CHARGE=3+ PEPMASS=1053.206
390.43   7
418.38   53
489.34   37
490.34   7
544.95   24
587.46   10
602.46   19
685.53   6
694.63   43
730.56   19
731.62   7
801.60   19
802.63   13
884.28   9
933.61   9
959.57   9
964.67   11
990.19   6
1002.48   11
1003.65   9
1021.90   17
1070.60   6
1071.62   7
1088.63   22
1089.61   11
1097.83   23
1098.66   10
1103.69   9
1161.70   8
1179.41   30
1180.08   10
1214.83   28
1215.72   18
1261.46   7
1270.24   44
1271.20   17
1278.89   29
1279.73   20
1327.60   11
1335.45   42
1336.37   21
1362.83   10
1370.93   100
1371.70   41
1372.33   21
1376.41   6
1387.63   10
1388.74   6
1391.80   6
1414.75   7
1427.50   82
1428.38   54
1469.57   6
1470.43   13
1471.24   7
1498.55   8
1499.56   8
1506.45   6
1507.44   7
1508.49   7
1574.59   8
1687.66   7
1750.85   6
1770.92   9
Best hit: (itraq8)-LAIQAYGASIVYSEPSDESRENVAQR
Confidence: very strong
Next best: none
Modified residues: an iTRAQ 8-plex tag on the N-terminus; Monoisotopic mass: 3156.5994 Da; Matched intensity: 54%; Backbone bonds with an ion: 13 of 25; Source protein: Serine racemase (Srr, Q76EQ0); Stretches of unproven order: G7-S9, Y12-E14, P15-D17, S19-E21, N22-R26
Identified fragments:
ion	m/z
a1	390.43
b1	418.38
b2	489.34
b2 M+1	490.34
y9++	544.95
y5	587.46
b3	602.46
y12++	694.63
b4	730.56
b4 M+1	731.62
b5	801.60
y15++	884.28
y16++	933.61
y8	959.57
b6	964.67
y17++	990.19
y9-H2O	1070.60
y9-NH3	1071.62
y9	1088.63
y9 M+1	1089.61
y20++	1097.83
b9-H2O	1161.70
y21++	1179.41
y22++	1214.83
y23++	1278.89
y24++	1335.45
y25++	1370.93
y12	1387.63
y12 M+1	1388.74
b11	1391.80
b14	1770.92

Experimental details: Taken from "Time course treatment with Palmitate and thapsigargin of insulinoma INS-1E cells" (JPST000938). The biological source of the sample is Rattus rattus. Sample details: material: INS-1E insulinoma cells; strain: INS-1E. For digestion, trypsin was used. Data were collected with CID fragmentation on LTQ Orbitrap Velos. Fragment m/z values are accurate only to about 0.5.